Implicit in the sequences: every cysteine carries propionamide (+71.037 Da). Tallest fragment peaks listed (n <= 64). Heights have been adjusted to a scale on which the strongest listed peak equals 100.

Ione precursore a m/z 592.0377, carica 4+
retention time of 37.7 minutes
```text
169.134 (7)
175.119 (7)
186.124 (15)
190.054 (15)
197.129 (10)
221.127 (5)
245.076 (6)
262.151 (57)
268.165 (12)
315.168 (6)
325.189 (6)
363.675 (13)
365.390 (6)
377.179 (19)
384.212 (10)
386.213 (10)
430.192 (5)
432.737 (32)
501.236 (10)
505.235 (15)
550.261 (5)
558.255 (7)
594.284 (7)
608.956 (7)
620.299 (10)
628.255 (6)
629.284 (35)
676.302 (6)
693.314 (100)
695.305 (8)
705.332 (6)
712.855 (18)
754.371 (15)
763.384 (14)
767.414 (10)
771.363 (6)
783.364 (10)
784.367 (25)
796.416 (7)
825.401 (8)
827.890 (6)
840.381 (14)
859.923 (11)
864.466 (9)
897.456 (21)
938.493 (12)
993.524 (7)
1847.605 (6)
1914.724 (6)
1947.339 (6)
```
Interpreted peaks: [(175.12, "y1"), (262.15, "y2"), (377.18, "y3"), (505.24, "y4"), (693.31, "y6"), (840.38, "y7"), (186.12, "b2"), (315.17, "b3"), (430.19, "b4"), (501.24, "b5"), (558.26, "b6"), (629.28, "b7"), (363.68, "b8 2+"), (825.40, "b9"), (938.49, "b10"), (712.86, "b14 2+"), (763.38, "b15 2+"), (676.30, "y6-NH3"), (705.33, "y12-H2O 2+"), (859.92, "y15-H2O 2+"), (754.37, "b15-H2O 2+"), (169.13, "int(PV-CO)"), (197.13, "int(PV)"), (245.08, "int(ED)"), (268.17, "int(APV)"), (325.19, "int(GAPV)")]
Match: GKEDAGAPVIKDENTFTSQDSR
ID confidence: 0.99
PTMs: none; Molecular formula: C98H157N29O39; Share of listed intensity explained: 65%; Cleavages seen: 16 of 21; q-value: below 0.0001; Protein match: DIS3-like exonuclease 2 (DIS3L2, E1B7R0); Protein positions: 201-222; Organism: Bos taurus; Residues whose order the peaks leave open: G1-K2, K11-N14, T17-S18

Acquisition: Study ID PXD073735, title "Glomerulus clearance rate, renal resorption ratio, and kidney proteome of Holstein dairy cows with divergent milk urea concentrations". In terms of species, the sample is from Bos taurus. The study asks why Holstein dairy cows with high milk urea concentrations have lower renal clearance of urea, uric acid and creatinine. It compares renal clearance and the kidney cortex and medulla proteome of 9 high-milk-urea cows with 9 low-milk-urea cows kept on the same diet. Sample details: strain: German Holstein; material: kidney cortex and medulla; medium: total mixed ration, 15% crude protein. Digestion of the proteins employed trypsin. Instrument used: Q Exactive HF.